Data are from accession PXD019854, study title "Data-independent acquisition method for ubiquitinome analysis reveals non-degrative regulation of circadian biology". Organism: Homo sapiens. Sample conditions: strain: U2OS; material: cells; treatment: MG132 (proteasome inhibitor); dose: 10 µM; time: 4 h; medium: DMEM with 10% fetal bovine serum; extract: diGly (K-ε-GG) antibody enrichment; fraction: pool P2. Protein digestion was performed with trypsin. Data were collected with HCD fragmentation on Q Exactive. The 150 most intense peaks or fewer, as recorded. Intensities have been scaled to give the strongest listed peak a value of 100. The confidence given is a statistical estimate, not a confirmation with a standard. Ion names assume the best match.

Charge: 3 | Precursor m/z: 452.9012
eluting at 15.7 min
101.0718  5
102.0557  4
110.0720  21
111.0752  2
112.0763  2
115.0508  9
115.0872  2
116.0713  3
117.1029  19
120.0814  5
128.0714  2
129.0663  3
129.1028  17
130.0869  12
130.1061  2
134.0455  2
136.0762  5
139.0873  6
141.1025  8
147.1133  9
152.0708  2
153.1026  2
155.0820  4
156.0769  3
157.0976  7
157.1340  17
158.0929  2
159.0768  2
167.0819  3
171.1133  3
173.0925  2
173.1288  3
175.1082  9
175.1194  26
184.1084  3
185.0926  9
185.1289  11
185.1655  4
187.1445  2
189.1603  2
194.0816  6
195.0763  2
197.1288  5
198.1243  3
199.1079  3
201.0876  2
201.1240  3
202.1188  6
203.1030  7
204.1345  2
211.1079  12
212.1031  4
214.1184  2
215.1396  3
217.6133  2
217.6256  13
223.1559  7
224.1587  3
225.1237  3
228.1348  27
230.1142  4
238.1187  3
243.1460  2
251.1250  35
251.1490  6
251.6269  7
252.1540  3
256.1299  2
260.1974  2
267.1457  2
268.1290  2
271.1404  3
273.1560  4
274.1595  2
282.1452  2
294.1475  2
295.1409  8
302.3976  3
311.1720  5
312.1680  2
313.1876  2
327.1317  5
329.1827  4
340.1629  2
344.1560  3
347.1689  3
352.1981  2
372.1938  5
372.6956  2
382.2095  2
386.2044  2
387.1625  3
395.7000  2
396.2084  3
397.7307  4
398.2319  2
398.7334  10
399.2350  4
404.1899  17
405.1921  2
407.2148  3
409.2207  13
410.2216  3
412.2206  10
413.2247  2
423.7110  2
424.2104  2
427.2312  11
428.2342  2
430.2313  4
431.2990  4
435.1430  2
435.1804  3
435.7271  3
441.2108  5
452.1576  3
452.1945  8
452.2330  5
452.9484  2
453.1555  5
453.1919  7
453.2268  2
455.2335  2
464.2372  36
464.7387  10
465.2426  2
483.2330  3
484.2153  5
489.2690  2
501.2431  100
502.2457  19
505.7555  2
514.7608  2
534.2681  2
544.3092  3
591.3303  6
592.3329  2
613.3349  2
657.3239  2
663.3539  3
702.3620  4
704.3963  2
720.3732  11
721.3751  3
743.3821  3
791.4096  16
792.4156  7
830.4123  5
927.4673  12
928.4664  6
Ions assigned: 175.1194 (y1), 347.1689 (y3), 404.1899 (y4), 501.2431 (y5), 251.1250 (y5(2+)), 743.3821 (y6), 372.1938 (y6(2+)), 830.4123 (y7), 927.4673 (y8), 464.2372 (y8(2+)), 514.7608 (y9(2+)), 228.1348 (b2), 329.1827 (b3), 430.2313 (b4), 158.0929 (y1-17), 387.1625 (y4-17), 483.2330 (y5-18), 484.2153 (y5-17), 455.2335 (y8-18(2+)), 505.7555 (y9-18(2+)), 211.1079 (b2-17), 311.1720 (b3-18), 412.2206 (b4-18), 115.0508 (GG internal), 155.0820 (PG internal), 157.0976 (PS-28 internal), 167.0819 (PS-18 internal), 171.1133 (TP-28 internal), 175.1082 (TT-28 internal), 185.0926 (PS internal), 199.1079 (TP internal), 202.1188 (QT-28 internal), 203.1030 (TT internal), 212.1031 (PGG internal), 230.1142 (QT internal), 327.1317 (PGGD internal), 409.2207 (PSK[+114.0429]-18 internal), 427.2312 (PSK[+114.0429] internal), 101.0718 (immonium Q), 251.6269 (y5(2+) isotope), 372.6956 (y6(2+) isotope), 405.1921 (y4 isotope), 410.2216 (PSK[+114.0429]-18 internal isotope), 413.2247 (b4-18 isotope), 428.2342 (PSK[+114.0429] internal isotope), 464.7387 (y8(2+) isotope), 465.2426 (y8(2+) 2nd isotope), 502.2457 (y5 isotope), 928.4664 (y8 isotope)
Proposed peptides:
1) VQTTPSK[+114.0429]PGGDR 99%
Modified residues: a diglycine remnant of ubiquitin on K7 | Elemental formula: C55H93N19O21 | Theoretical neutral mass: 1355.6793 Da | Mass error: +1.8 ppm | Share of listed intensity explained: 52% | Cleavages seen: 9 of 11 | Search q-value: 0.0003 | Protein match: Cell division cycle protein 20 homolog (CDC20, Q12834) | Residues: 67-78 | Observed mass: 1355.682 Da | Order not shown by the fragments: V1-Q2, G10-D11